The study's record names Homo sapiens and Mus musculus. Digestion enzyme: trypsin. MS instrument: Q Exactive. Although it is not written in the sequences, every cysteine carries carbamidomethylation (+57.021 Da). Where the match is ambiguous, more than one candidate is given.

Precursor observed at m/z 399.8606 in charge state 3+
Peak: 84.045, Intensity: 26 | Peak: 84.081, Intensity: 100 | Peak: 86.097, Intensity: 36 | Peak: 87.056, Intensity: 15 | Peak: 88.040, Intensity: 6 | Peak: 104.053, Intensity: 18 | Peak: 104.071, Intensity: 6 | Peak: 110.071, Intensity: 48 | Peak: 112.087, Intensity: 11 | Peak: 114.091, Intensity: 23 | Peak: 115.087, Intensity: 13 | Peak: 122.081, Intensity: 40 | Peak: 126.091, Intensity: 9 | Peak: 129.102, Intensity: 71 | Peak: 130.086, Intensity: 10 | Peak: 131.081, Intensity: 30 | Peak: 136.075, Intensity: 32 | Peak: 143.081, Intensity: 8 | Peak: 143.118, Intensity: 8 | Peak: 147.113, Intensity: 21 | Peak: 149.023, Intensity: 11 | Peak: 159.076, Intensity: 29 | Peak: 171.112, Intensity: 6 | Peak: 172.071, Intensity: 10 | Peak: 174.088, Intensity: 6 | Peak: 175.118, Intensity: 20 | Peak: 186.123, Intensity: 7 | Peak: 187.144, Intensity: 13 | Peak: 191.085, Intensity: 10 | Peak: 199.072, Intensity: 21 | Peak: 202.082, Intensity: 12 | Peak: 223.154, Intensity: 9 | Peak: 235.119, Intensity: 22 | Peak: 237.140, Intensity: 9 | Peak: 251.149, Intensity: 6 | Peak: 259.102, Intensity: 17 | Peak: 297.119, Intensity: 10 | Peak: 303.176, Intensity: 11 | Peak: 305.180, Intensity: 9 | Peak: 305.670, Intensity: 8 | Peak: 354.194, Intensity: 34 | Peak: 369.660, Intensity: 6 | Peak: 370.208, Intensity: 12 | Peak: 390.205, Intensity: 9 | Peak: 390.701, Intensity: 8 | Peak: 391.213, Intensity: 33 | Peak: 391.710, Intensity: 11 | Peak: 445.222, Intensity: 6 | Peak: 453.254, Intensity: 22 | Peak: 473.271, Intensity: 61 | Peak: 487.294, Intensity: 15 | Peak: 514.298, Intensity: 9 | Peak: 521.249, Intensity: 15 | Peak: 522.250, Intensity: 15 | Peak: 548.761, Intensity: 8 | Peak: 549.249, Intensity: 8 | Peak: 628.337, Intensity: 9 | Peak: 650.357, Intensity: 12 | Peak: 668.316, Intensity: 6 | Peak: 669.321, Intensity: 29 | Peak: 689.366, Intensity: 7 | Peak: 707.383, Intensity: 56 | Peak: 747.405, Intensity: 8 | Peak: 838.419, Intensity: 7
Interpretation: TGNSMPHPATGK, 99%
Calculated mass: 1196.5608 Da
Precursor mass error: -0.7 ppm
Share of listed intensity explained: 48%
Bond coverage: 8 of 11
Order not shown by the fragments: N3-S4, P8-A9, T10-G11
Ions assigned:
- y1, 147.11
- y3, 305.18
- y5, 473.27
- y5^2+, 237.14
- y6^2+, 305.67
- y7, 707.38
- y7^2+, 354.19
- y8, 838.42
- y11^2+, 548.76
- b2, 159.08
- y1-H2O, 129.10
- y1-NH3, 130.09
- y2-H2O, 186.12
- y7-H2O, 689.37
- a2, 131.08
- int GNS, 259.10
- imm. K-NH3, 84.08
- imm. N, 87.06
- imm. M, 104.05
- imm. H, 110.07